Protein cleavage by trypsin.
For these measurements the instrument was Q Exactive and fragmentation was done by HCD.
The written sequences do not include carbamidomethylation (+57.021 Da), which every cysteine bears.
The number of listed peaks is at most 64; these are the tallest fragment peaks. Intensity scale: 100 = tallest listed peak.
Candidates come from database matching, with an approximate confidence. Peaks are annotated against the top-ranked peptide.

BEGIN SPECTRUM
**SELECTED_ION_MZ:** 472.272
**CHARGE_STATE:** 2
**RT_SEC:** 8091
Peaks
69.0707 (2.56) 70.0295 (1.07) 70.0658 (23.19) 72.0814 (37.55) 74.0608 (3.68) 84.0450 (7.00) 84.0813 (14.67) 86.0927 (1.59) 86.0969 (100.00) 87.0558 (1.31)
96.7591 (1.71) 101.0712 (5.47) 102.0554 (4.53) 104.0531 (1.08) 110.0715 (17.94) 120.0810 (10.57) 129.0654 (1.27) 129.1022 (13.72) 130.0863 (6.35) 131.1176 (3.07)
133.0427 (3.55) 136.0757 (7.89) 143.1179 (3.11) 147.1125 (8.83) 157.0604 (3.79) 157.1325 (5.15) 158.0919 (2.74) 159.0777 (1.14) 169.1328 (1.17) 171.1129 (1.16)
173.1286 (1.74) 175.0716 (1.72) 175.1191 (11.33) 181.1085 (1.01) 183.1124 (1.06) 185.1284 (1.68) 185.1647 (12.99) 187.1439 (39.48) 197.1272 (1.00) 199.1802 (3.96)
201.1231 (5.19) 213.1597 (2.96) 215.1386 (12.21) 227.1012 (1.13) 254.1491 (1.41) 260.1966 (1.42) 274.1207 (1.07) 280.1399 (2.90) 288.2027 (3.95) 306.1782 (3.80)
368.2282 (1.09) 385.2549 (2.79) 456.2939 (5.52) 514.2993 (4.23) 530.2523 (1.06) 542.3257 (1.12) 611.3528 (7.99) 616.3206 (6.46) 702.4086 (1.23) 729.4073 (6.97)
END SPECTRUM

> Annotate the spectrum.
70.0658: imm(P), 74.0608: a(1), 86.0969: imm(L/I), 133.0427: imm(C(cam)), 158.0919: y(1)-NH3, 175.1191: y(1), 187.1439: a(2), 197.1272: b(2)-H2O, 215.1386: b(2), 274.1207: int LC, 288.2027: y(2), 368.2282: y(3)-NH3, 385.2549: y(3), 456.2939: y(4), 616.3206: y(5), 729.4073: y(6)

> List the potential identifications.
TILCAPIR
Match confidence: confident
Lower-ranked matches: none

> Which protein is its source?
Phosphodiesterase (TRIADDRAFT_50691, B3S4Q2, Trichoplax adhaerens), residues 285 to 292.

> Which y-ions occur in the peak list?
y1, y2, y3, y4, y5 and y6.

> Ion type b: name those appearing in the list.
b2.